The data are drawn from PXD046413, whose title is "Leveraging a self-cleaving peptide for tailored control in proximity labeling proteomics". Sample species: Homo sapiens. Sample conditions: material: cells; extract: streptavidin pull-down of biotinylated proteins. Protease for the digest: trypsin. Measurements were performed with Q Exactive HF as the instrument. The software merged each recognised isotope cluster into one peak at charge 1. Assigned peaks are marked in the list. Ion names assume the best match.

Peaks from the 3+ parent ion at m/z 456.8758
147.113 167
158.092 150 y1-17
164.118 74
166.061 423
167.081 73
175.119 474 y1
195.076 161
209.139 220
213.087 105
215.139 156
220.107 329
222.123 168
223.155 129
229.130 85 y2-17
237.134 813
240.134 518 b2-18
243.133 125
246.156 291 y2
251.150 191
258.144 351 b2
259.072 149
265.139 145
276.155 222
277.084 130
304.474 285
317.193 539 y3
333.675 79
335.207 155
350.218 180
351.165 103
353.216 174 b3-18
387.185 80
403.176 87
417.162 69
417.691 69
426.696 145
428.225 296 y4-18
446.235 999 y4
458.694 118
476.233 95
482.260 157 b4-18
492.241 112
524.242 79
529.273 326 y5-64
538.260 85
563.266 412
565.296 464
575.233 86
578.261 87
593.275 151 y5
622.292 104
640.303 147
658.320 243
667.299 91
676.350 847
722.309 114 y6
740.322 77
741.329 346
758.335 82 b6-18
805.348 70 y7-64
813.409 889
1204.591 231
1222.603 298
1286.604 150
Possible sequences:
  EKLEM[Oxidation]EM[Oxidation]EAAR: 99%
Mods: oxidation on M5 and oxidation on M7
Elemental formula: C54H93N15O22S2
Explained intensity: 32%
Order not fixed by the main ion series: E1-K2, L3-M5